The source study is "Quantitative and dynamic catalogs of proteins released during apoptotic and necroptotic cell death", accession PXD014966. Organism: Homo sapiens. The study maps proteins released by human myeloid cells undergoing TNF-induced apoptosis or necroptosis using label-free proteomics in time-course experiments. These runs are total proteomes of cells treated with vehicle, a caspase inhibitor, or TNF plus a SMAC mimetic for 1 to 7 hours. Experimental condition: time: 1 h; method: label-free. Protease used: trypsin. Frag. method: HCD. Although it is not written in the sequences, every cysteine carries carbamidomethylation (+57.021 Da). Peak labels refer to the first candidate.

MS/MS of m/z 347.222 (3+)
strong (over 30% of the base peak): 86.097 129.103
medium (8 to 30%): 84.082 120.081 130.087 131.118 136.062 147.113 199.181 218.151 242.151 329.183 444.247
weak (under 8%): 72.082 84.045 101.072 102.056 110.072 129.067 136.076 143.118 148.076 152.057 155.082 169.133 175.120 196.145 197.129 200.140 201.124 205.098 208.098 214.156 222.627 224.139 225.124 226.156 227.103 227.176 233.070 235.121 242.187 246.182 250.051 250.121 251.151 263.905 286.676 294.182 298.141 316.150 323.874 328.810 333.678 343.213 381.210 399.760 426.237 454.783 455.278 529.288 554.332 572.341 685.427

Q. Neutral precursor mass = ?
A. The neutral mass is 1038.644 Da, from (m/z − 1.00728) × 3.

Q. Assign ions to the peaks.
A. 147.113: y1 +K, 218.151: y2 +A, 444.247: y4 +PE, 222.627: y4²⁺, 572.341: y5 +K, 286.676: y5²⁺, 685.427: y6 +L, 343.213: y6²⁺, 399.760: y7²⁺ +I, 242.151: b2 +LQ, 129.103: y1-H2O, 130.087: y1-NH3, 200.140: y2-H2O, 201.124: y2-NH3, 329.183: y3-H2O, 426.237: y4-H2O, 554.332: y5-H2O, 454.783: y8-H2O²⁺, 455.278: y8-NH3²⁺, 224.139: b2-H2O, 225.124: b2-NH3, 214.156: a2, 199.181: IL-CO internal, 226.156: KP internal, 227.103: PE internal, 227.176: IL internal, 242.187: LK internal, 298.141: PEA internal, 84.045: Imm-E-H2O, 84.082: Imm-K-NH3, 86.097: Imm-L/I, 101.072: Imm-Q, 102.056: Imm-E

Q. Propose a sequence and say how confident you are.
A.
- LQILKPEAK | near certain

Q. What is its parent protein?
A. Dual specificity protein phosphatase 12 (DUSP12, Q9UNI6), residues 145 to 153.

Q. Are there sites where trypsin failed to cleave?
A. It has none.